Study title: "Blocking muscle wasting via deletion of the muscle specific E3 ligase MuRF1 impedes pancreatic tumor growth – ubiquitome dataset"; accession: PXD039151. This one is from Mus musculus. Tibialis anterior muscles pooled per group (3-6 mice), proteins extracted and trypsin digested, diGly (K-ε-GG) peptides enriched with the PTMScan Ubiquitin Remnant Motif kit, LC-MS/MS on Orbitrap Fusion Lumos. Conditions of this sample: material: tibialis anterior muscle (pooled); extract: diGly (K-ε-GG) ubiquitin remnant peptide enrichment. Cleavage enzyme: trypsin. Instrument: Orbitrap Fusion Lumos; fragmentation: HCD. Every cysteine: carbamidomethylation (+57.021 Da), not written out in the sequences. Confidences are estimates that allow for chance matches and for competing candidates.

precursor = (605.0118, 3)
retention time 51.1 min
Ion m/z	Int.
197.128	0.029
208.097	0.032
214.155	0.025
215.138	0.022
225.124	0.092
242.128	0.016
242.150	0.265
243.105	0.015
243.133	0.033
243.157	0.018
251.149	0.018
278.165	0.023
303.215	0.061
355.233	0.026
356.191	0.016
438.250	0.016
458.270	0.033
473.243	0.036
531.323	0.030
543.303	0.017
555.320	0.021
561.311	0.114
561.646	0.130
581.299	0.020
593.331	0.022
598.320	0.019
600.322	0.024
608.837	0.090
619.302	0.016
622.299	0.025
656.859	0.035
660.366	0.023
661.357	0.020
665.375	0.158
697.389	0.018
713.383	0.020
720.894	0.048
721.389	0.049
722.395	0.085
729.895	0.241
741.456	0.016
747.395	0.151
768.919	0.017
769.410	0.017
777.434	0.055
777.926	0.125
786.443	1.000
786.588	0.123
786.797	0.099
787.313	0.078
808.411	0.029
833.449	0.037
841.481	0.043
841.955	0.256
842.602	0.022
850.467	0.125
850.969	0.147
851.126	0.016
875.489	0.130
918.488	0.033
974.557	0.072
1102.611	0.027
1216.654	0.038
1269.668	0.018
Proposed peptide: IQLELNQVKSEIDRK
Assignment confidence: 99%
Also possible: none found
Mods: none
Error: +1.7 ppm
Intensity explained: 73%
Observed mass: 1812.014 Da
Residues the ladder does not order: I12-D13, R14-K15
Annotated peaks: {"a2": 214.155, "int(LE-CO)": 215.138, "b2-NH3": 225.124, "b2": 242.150, "int(NQ)": 243.105, "int(LE)": 243.133, "y2": 303.215, "b3": 355.233, "int(LNQ)": 356.191, "y7(2+)": 438.250, "y4": 531.323, "y9-NH3(2+)": 543.303, "y10-NH3(2+)": 600.322, "y10(2+)": 608.837, "y11-NH3(2+)": 656.859, "y5": 660.366, "y11(2+)": 665.375, "y12-H2O(2+)": 720.894, "y12-NH3(2+)": 721.389, "y12(2+)": 729.895, "y6": 747.395, "y13-H2O(2+)": 777.434, "y13-NH3(2+)": 777.926, "y13(2+)": 786.443, "y14-NH3(2+)": 841.955, "y14(2+)": 850.467, "y14(2+) M+1": 850.969, "y7": 875.489, "y8": 974.557, "y9": 1102.611, "y10": 1216.654}